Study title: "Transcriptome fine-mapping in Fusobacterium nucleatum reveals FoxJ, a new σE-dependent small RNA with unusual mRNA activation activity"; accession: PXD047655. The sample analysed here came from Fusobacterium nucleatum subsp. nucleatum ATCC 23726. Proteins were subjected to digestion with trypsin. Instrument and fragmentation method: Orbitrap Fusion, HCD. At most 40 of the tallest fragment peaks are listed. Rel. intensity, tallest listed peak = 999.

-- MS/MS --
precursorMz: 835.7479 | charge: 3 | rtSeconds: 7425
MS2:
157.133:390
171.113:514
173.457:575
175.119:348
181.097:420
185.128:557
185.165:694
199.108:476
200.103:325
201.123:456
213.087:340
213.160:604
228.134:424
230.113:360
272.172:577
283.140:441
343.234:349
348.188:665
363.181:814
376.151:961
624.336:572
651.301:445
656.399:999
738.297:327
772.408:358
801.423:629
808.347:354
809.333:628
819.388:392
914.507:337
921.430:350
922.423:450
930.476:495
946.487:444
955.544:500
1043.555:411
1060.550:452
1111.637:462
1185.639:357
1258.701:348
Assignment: KGTPFAAQIAAEQAAQIAMEN[Deamidated]GMR
How sure: 0.85
Alternatives: anything else (prob. 0.15)
Modified residues: deamidation on N21 | Backbone bonds with an ion: 8 of 23 | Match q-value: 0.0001 | Protein: Small ribosomal subunit protein uS11 (rpsK, Q8RE42) | Protein's organism: Fusobacterium nucleatum | Observed mass: 2504.222 Da | Order not shown by the fragments: K1-Q8, A10-E12, Q13-Q16, M19-N21, G22-M23
Annotation: 175.119 y1+, 363.181 y3+, 738.297 y6+, 801.423 b8+, 809.333 y7+, 914.507 b9+, 922.423 y8+, 1185.639 b12+